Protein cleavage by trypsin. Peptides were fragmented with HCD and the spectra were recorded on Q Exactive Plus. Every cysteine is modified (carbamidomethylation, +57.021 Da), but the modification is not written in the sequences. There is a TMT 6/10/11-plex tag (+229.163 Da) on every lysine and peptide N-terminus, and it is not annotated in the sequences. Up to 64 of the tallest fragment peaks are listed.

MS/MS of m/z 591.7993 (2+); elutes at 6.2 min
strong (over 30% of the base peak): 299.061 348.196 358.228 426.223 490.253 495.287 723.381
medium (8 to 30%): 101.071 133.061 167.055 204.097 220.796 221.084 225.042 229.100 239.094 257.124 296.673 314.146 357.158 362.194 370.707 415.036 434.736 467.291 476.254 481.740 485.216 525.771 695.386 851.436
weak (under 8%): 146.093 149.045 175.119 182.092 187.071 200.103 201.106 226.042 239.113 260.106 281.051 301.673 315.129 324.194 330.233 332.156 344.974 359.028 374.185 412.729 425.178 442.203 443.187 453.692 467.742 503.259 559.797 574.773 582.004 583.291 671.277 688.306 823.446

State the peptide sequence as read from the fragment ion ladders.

The precursor is at m/z 591.7993, its charge is 2+, and its neutral mass is 1181.584 Da.

The y series is read from the C-terminus and starts from water plus a proton (19.018):
y1 133.061: +114.043 = N
y2 204.097: +71.036 = A
y3 332.156: +128.059 = Q
y? 688.306: +356.150 = a stretch that the mass alone does not identify
Mass difference, last y ion to MH+: 494.29 = maybe H + Q, after taking off the terminal +229.16; order not shown

Stepping through the b ions from the N-terminus, beginning from a proton (1.007):
b1 358.228: +357.221 = Q with the terminal +229.16
b2 495.287: +137.059 = H
b4 723.381: +228.094 = maybe D + L/I, or E + V, or M + P, or N + N; order not shown
b5 851.436: +128.055 = Q
MH+ less water exceeds the last b ion by 313.14, corresponding to a stretch that the mass alone does not identify

Together the steps give QH[gap 228.094]QQAN, with each open stretch written as its mass.

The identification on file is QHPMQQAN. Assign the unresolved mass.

PM weighs 228.093, for the gap of 228.094.
Calculated mass 1181.581 Da; observed 1181.584 Da.

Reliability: almost certain
Identified fragments: {"imm Q": 101.071, "y1": 133.061, "y2-NH3": 187.071, "internal-QA": 200.103, "internal-PM-CO": 201.106, "y2": 204.097, "internal-PM": 229.100, "internal-QQ": 257.124, "internal-MQ": 260.106, "y3-H2O": 314.146, "y3-NH3": 315.129, "a1": 330.233, "y3": 332.156, "internal-PMQ": 357.158, "b1": 358.228, "b4^2+": 362.194, "b5^2+": 426.223, "y4-H2O": 442.203, "y4-NH3": 443.187, "a2": 467.291, "b6-NH3^2+": 481.740, "internal-PMQQ": 485.216, "b6^2+": 490.253, "b2": 495.287, "b7^2+": 525.771, "y6-NH3": 671.277, "y6": 688.306, "a4": 695.386, "b4": 723.381, "a5": 823.446, "b5": 851.436}